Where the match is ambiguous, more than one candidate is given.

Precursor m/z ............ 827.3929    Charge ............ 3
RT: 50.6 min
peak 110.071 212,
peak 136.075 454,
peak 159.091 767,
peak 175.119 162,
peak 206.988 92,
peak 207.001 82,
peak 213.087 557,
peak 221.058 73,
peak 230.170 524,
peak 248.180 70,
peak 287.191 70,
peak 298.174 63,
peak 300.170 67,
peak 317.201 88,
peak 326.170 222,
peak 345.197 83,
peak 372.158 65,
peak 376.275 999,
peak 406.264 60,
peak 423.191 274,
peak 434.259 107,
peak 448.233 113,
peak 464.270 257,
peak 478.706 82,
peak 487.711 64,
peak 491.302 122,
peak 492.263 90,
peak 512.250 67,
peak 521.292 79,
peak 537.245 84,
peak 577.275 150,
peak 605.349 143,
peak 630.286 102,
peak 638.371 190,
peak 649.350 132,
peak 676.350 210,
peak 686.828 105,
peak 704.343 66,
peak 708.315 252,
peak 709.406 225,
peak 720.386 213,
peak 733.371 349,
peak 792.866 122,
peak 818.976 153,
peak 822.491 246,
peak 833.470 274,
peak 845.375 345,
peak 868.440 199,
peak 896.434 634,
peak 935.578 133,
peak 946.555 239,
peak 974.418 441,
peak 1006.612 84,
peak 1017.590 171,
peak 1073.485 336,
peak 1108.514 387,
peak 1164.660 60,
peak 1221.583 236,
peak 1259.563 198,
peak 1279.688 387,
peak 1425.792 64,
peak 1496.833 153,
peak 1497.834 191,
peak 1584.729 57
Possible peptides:
- [TMT6plex]-SFPDGYPDLWVEHMEC[Carbamidomethyl]LR	0.99
Mods: a TMT 6/10/11-plex tag on the N-terminus and carbamidomethylation on C16; Molecular formula: C109[13C]4H163N26[15N]O32S2; Calculated monoisotopic mass: 2479.1503 Da; Error: +2.6 ppm; Bond coverage: 14 of 17; Precursor neutral mass: 2479.157 Da
Fragment ions:
175.119: y1 +R
448.233: y3 +C[Carbamidomethyl]L
577.275: y4 +E
708.315: y5 +M
845.375: y6 +H
423.191: y6²⁺
974.418: y7 +E
487.711: y7²⁺
1073.485: y8 +V
537.245: y8²⁺
1259.563: y9 +W
630.286: y9²⁺
686.828: y10²⁺ +L
1584.729: y12 +PD
792.866: y12²⁺
317.201: b1 +[TMT6plex]-S
464.270: b2 +F
676.350: b4 +PD
733.371: b5 +G
896.434: b6 +Y
1108.514: b8 +PD
478.706: y7-H2O²⁺
868.440: a6
213.087: int PD
300.170: int LW
326.170: int PDL
512.250: int PDLW
110.071: H immonium
136.075: Y immonium
159.091: W immonium
230.170: tag ion

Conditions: The specimen is from Oceanidesulfovibrio marinus. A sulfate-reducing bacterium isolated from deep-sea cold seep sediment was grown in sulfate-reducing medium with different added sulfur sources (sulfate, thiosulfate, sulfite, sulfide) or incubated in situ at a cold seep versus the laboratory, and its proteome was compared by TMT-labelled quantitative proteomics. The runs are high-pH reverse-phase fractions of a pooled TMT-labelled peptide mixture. Experimental condition: run type: fraction series; strain: CS1; material: cells. Proteins were proteolysed with trypsin. Fragmentation was carried out by HCD, with Q Exactive Plus as the instrument.